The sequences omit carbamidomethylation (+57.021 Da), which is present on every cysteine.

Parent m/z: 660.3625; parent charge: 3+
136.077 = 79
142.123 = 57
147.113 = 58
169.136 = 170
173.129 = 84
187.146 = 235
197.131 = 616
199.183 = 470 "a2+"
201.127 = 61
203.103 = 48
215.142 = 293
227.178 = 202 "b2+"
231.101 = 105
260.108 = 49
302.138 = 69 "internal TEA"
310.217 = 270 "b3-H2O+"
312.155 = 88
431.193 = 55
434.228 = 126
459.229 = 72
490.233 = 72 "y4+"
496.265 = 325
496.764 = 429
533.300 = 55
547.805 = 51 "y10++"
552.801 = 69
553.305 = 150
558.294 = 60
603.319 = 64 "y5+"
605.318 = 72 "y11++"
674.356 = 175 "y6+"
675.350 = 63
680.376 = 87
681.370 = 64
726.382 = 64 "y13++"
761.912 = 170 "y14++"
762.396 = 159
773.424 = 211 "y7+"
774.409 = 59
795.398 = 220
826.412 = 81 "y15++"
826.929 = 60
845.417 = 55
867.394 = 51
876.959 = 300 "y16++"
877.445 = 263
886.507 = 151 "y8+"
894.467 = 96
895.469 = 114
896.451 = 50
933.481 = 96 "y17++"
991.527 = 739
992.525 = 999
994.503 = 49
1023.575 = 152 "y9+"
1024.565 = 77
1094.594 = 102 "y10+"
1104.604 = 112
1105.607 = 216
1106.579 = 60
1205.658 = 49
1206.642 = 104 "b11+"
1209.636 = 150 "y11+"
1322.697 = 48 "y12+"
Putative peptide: ILTEAEIDAHLVALAERD
Confidence: 99%
Next best: nothing close
Mods: none; Elemental formula: C86H143N23O30; Monoisotopic mass: 1978.0371 Da; Precursor error: +14.4 ppm; Share of listed intensity explained: 31%; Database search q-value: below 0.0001; Protein match: Proteasome subunit alpha type-6 (PSMA6, P60900); Location: 229-246; Measured neutral mass: 1978.066 Da; Residues whose order the peaks leave open: A15-D18
Probably co-isolated: ITLPVDFVTADK (2+), giving y1+ 147.113, b2+ 215.142, y4+ 434.228, y5+ 533.300, y7+ 795.398, y8+ 894.467, y10+ 1104.604, y11+ 1205.658

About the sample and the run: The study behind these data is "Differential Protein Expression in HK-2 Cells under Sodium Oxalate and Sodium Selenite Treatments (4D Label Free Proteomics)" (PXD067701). This one is from Homo sapiens. Experimental condition: strain: HK-2; material: cells; treatment: sodium oxalate. Enzyme used for proteolysis: trypsin. The peptide ions were fragmented by HCD; the mass spectrometer was Q Exactive.